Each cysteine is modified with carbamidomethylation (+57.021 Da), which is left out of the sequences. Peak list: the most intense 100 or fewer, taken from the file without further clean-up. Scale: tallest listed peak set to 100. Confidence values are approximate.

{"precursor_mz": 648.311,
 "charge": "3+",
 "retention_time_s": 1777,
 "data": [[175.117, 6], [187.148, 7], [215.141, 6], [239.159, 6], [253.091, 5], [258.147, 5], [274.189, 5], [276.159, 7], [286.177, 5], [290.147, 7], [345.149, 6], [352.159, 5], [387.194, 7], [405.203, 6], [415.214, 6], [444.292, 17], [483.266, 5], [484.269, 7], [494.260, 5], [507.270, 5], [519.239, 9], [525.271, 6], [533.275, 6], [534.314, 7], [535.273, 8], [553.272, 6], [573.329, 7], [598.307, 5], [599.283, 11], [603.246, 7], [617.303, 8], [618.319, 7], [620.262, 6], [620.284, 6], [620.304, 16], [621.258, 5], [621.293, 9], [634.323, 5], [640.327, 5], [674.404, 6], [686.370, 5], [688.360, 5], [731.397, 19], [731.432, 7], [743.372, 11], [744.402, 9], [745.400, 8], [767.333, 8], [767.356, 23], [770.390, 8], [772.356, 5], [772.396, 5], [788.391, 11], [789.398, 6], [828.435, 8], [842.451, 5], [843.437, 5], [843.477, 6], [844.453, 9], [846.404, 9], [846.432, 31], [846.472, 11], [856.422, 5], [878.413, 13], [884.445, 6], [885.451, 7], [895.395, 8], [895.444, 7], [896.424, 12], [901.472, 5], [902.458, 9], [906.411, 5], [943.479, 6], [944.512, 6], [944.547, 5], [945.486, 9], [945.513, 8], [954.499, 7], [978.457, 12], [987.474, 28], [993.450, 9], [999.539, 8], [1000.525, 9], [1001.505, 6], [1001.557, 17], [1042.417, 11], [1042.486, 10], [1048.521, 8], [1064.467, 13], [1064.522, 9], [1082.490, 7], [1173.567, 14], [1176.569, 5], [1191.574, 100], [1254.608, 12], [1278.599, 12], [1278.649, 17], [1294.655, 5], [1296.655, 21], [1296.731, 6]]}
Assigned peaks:
276.159: y2
405.203: y3
519.239: y4
620.284: y5
767.356: y6
533.275: b4
634.323: b5
788.391: b7
901.472: b8
1048.521: b9
1176.569: b10
258.147: y2-H2O
387.194: y3-H2O
978.457: y8-CH4SO
617.303: b5-NH3
770.390: b7-H2O
884.445: b8-NH3
789.398: b7 isotope
885.451: b8-NH3 isotope
Candidates, best first:
  QKFETPGIM(+15.99)QFTNEEK	90%
Mods: oxidation on M9
Elemental formula: C85H131N21O29S
Theoretical neutral mass: 1941.9142 Da
Explained intensity: 16%
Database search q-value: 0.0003
Protein: 2-oxoglutarate dehydrogenase complex component E1 (Ogdh, Q60597)
Species: Mus musculus
Measured neutral mass: 1941.911 Da
Residues whose order the peaks leave open: Q1-E4, P6-G7, E15-K16

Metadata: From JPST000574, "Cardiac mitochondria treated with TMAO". The specimen is from Mus musculus. The digestion used trypsin. These spectra were measured on TripleTOF 5600.